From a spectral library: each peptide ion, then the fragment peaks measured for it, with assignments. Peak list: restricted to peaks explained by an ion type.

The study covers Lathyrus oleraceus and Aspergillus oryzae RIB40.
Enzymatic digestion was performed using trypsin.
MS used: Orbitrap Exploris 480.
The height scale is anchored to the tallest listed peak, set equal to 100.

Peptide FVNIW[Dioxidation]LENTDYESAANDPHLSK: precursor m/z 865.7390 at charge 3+
120.081 75 immonium F
129.103 5 y1-H2O
136.076 60 immonium Y
200.139 32 internal NI-CO
214.120 6 internal VN
216.097 7 internal NT
219.149 78 a2
228.134 13 internal NI
234.145 19 y2
235.119 12 internal PH
243.136 5 internal LE
247.144 41 b2
293.114 9 internal YE
304.167 9 internal IW[Dioxidation]-CO
332.161 14 internal IW[Dioxidation]
347.229 11 y3
357.180 5 internal LEN
361.188 54 b3
446.204 17 internal NIW[Dioxidation]
446.279 9 a4
474.272 11 b4
484.288 6 y4
520.259 5 y10++
563.327 6 y5-H2O
581.342 100 y5
692.343 8 b5
696.373 12 y6
810.415 21 y7
881.446 39 y8
887.389 6 y16-NH3++
895.906 10 y16++
934.470 7 b7
952.479 26 y9
1039.519 46 y10
1052.968 6 y18-NH3++
1061.482 10 y18++
1149.554 4 b9
1150.552 9 y11-H2O
1168.562 24 y11
1175.047 5 y20++
1264.589 10 b10
1331.640 17 y12
1446.659 14 y13
1547.706 6 y14
1661.740 11 y15
1790.804 7 y16
Confidence: fairly high, 90%